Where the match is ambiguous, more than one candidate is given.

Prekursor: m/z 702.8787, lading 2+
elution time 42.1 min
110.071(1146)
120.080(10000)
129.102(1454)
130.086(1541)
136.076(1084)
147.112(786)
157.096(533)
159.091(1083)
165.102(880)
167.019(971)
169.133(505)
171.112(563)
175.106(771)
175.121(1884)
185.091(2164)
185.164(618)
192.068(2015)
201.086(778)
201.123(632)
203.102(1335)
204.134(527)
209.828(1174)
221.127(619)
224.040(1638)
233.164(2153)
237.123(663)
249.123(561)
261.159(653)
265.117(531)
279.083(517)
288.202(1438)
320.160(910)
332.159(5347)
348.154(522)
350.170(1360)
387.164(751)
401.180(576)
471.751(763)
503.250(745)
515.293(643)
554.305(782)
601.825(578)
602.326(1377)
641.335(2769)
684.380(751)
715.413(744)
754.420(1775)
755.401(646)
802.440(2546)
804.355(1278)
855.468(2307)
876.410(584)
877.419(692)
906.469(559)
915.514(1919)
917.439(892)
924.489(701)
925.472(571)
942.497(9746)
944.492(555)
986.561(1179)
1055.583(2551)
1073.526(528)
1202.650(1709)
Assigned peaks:
| m/z | ion |
|---|---|
| 175.121 | y1 +R |
| 288.202 | y2 +L |
| 554.305 | y4 +HE |
| 641.335 | y5 +S |
| 754.420 | y6 +I |
| 855.468 | y7 +T |
| 942.497 | y8 +S |
| 471.751 | y8++ |
| 1055.583 | y9 +I |
| 1202.650 | y10 +F |
| 601.825 | y10++ |
| 203.102 | b2 +TT |
| 350.170 | b3 +F |
| 924.489 | y8-H2O |
| 925.472 | y8-NH3 |
| 185.091 | b2-H2O |
| 332.159 | b3-H2O |
| 175.106 | a2 |
| 201.123 | int IS |
| 221.127 | int TF-CO |
| 233.164 | int FI-CO |
| 249.123 | int TF |
| 261.159 | int FI |
| 110.071 | imm H |
| 120.080 | imm F |
Interpretation: TTFISTISHELR
Posterior probability: 0.99
Alternative assignments: none found
PTMs: none; Theoretical neutral mass: 1403.7409 Da; Mass error: +1.4 ppm; Share of listed intensity explained: 60%; Backbone bonds with an ion: 9 of 11; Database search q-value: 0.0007; Order not fixed by the main ion series: H9-E10

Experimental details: Proteolysis was carried out with trypsin. The experiment used Q Exactive HF as its mass spectrometer.